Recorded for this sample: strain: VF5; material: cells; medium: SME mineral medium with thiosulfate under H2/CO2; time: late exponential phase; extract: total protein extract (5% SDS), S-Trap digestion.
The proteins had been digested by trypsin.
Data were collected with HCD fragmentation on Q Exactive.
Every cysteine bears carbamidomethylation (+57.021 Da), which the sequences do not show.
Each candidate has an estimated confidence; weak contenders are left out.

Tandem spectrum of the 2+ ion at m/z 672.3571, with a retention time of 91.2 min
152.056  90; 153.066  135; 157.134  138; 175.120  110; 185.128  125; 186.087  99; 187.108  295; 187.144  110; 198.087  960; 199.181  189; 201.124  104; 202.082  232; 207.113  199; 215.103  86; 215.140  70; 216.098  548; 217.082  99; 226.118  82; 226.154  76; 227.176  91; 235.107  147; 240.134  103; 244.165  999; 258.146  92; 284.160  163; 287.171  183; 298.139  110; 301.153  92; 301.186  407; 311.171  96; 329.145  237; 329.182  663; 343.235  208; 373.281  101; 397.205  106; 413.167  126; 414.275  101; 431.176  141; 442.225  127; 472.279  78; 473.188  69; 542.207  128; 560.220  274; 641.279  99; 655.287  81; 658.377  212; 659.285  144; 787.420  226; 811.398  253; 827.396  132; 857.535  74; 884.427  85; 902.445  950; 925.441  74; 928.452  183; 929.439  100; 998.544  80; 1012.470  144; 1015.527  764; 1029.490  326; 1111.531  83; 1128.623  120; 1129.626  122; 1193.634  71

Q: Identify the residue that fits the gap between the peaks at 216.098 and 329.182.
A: gap=113.084; residue=leucine or isoleucine (L/I); residue mass=113.084

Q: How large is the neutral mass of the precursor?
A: Neutral mass: 1342.700 Da; formula: (m/z − 1.00728) × 2.

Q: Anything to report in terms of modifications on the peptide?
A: Modifications to report: none.

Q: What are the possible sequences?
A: GSALIDESVEVPK
Estimated probability: 0.99
Runners-up: nothing close

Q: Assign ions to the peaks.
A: 157.134 is int(AL-CO); 185.128 is int(AL); 187.108 is int(SV); 198.087 is b3-H2O; 199.181 is int(LI-CO); 216.098 is b3; 217.082 is int(ES); 226.154 is y2-H2O; 227.176 is int(LI); 244.165 is y2; 301.186 is a4; 311.171 is b4-H2O; 329.182 is b4; 343.235 is y3; 431.176 is int(DESV); 472.279 is y4; 658.377 is y6; 787.420 is y7; 884.427 is y8-H2O; 902.445 is y8; 1015.527 is y9; 1128.623 is y10; 1129.626 is y10 isotope